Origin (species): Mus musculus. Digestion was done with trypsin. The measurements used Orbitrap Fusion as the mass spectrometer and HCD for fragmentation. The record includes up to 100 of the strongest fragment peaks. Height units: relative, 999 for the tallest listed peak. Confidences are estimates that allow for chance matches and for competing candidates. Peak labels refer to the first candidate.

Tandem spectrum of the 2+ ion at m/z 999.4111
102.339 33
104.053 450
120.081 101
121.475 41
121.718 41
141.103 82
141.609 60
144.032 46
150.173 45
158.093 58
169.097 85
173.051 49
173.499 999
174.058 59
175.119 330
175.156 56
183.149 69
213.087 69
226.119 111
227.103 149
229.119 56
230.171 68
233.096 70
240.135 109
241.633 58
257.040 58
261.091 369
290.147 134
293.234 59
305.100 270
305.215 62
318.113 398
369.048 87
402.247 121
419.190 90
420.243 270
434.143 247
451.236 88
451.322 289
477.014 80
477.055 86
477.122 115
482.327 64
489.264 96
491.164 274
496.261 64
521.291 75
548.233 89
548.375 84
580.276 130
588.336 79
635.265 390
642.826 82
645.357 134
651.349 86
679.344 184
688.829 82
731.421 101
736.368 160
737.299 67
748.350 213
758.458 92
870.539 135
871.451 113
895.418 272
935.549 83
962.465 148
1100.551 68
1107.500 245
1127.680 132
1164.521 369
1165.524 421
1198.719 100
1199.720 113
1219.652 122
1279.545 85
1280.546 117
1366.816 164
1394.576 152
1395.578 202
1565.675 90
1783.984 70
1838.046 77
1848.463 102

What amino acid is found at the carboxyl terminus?
R, that is, arginine.

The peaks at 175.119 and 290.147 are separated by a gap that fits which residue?
The step is 115.028; aspartate (D) has residue mass 115.027 and matches it.

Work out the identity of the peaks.
y1 +R = 175.119, y2 +D = 290.147, y3 +E = 419.190, y4 +E = 548.233, y5 +S = 635.265, y6 +L = 748.350, y7 +F = 895.418, y9 +PD = 1107.500, y10 +G = 1164.521, y11 +D = 1279.545, y12 +D = 1394.576, b1 +[Acetyl]-M = 174.058, b2 +M = 305.100, b3 +E = 434.143, b4 +G = 491.164, y1-17 = 158.093, internal-MEG = 318.113, imm. M = 104.053, imm. F = 120.081, y10+i = 1165.524, y11+i = 1280.546, y12+i = 1395.578

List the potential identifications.
[Acetyl]-MMEGLDDGPDFLSEEDR 99%

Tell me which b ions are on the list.
b1, b2, b3 and b4.

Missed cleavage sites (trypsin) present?
No site was missed.

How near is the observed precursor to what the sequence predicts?
The error is +2.3 ppm, given a calculated m/z of 999.4088.

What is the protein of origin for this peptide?
Sorting nexin-6 (Snx6, Q6P8X1), residues 1 to 17.